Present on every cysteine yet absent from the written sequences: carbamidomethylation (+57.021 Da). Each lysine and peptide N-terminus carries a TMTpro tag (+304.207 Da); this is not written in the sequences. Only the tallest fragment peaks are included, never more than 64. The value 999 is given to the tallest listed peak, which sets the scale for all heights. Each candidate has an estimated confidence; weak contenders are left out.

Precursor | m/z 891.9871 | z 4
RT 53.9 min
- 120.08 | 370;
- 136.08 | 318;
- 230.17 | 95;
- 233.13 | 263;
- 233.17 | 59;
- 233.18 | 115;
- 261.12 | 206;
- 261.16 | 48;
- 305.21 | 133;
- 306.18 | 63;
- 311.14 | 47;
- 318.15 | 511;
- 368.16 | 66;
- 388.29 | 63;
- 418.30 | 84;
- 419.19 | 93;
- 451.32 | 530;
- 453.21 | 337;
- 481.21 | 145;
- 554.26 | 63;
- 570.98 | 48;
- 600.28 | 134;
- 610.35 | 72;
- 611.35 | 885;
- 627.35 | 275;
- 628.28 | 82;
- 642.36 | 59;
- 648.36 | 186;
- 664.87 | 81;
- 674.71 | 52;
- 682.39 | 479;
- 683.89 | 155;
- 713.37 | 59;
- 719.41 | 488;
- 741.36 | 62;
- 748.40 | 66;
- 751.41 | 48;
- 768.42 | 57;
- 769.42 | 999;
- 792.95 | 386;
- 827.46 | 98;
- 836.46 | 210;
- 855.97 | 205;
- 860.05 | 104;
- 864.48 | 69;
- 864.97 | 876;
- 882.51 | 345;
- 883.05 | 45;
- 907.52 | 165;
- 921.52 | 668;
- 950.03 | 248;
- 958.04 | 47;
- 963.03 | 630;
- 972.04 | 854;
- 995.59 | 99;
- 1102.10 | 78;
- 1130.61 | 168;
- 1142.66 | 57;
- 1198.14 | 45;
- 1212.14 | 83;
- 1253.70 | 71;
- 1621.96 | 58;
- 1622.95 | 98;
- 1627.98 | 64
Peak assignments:
- 451.32: y1 +K
- 611.35: y2 +C
- 306.18: y2++
- 682.39: y3 +A
- 769.42: y4 +S
- 882.51: y5 +I
- 995.59: y6 +L
- 1142.66: y7 +F
- 1253.70: b9
- 627.35: b9++
- 683.89: b10++ +L
- 719.41: b11++ +A
- 792.95: b12++ +F
- 836.46: b13++ +S
- 864.97: b14++ +G
- 921.52: b15++ +I
- 972.04: b16++ +T
- 648.36: b16+++
- 1102.10: b18++ +PY
- 1130.61: b19++ +G
- 1212.14: b20++ +Y
- 751.41: y4-H2O
- 827.46: b13-H2O++
- 855.97: b14-H2O++
- 963.03: b16-H2O++
- 233.13: int PY-CO
- 233.17: int FL-CO
- 261.12: int PY
- 261.16: int FL
- 311.14: int YF
- 318.15: int PYG
- 368.16: int GYF
- 419.19: int TPYG
- 481.21: int PYGY
- 628.28: int PYGYF
- 741.36: int PYGYFL
- 120.08: imm F
- 136.08: imm Y
- 305.21: cleaved tag
Call: SGHTRPVVDLAFSGITPYGYFLISACK
Certainty: almost certain
Mods: only the fixed ones | Error: +2.7 ppm | Matched intensity: 83% | Cleavages seen: 17 of 26 | Taxon: Homo sapiens | Neutral mass: 3563.919 Da | Peptide ends: one end was not made by the enzyme | Residues the ladder does not order: S1-D9, P17-Y18

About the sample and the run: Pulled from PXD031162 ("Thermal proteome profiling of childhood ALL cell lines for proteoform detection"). In terms of species, the sample is from Homo sapiens. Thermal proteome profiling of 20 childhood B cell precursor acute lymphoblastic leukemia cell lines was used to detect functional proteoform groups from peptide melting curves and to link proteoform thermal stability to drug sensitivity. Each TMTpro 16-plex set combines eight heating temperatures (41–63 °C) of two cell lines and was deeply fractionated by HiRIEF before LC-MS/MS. Recorded for this sample: material: cells; health: childhood B cell precursor acute lymphoblastic leukemia; extract: soluble protein after heat treatment; fraction: 56. Digest: trypsin. Instrument: Q Exactive HF; fragmentation: HCD.